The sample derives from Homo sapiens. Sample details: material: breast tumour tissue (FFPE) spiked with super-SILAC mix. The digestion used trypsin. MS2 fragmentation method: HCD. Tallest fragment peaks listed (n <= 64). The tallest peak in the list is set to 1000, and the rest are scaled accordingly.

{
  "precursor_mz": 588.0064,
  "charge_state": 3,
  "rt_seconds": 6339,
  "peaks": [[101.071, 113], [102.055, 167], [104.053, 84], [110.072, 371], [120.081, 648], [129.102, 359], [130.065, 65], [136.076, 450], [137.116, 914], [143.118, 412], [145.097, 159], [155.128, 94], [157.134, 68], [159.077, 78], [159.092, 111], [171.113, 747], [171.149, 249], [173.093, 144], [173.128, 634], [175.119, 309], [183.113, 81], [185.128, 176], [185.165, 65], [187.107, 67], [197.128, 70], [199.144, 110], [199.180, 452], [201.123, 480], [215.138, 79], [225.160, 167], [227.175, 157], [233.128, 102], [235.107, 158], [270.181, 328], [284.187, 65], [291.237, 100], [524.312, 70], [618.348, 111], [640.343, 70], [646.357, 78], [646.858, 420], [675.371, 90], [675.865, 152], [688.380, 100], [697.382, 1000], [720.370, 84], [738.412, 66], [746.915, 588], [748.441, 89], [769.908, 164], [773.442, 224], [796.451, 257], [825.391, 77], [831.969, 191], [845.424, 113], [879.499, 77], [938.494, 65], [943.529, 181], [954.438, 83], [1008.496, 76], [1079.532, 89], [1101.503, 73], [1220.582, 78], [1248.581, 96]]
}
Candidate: VAVVTGSTSGIGFAIARR (fairly high, 90%)
Formula: C77H132N24O23 | Calculated mass: 1760.9897 Da | Precursor error: +4.3 ppm
Peak assignments: 120.08 is imm(F), 143.12 is a2, 157.13 is int AI-CO, 159.08 is int TG, 171.11 is b2, 171.15 is int VV-CO, 173.13 is int VT-CO, 175.12 is y1, 183.11 is int VT-H2O, 185.13 is int AI, 199.14 is int VV, 201.12 is int VT, 270.18 is b3, 524.31 is y10(2+), 618.35 is y12(2+), 646.86 is y13(2+), 688.38 is y14-H2O(2+), 697.38 is y14(2+), 746.92 is y15(2+), 773.44 is y7-NH3, 796.45 is y16(2+), 831.97 is y17(2+)